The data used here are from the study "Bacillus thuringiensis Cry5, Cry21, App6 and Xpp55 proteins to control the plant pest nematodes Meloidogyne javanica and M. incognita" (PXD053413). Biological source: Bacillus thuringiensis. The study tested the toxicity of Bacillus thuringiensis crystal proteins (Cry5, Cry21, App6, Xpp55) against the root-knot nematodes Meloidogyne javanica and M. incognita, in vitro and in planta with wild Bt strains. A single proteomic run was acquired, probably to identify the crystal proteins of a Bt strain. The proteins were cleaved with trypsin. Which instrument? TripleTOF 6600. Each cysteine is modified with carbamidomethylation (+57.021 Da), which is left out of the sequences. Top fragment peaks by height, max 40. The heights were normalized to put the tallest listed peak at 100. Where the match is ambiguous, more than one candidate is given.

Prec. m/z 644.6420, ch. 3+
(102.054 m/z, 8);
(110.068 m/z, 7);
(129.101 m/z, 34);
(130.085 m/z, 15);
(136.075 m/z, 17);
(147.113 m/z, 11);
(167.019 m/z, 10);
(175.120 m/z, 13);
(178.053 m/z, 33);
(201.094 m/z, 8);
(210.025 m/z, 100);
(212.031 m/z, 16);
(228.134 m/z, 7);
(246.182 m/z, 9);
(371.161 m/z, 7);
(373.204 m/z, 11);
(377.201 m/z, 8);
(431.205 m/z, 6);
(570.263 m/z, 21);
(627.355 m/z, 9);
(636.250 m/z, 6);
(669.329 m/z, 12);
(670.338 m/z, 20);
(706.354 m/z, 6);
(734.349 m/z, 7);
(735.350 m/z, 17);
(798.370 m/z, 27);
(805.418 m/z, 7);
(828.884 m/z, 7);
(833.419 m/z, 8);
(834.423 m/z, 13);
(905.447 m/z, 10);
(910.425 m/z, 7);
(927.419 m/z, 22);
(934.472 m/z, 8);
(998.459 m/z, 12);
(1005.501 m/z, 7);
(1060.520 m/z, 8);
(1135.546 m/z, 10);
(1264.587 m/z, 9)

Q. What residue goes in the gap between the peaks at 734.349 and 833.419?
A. The step is 99.070; valine (V) has residue mass 99.068 and matches it.

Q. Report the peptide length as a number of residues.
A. Its length is 16 residues.

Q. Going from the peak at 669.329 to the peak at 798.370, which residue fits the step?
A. The difference is 129.041, which corresponds to glutamate (E), residue mass 129.043.

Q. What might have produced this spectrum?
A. YIDRDAVTAEEVEHER
Certainty: 99%
Other contenders: nothing close

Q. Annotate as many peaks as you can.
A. 798.370 (y6) | 927.419 (y7) | 570.263 (y4) | 136.075 (imm Y) | 175.120 (y1) | 669.329 (y5) | 998.459 (y8) | 833.419 (b7) | 102.054 (imm E) | 934.472 (b8) | 734.349 (b6) | 805.418 (a7) | 1005.501 (b9) | 706.354 (a6)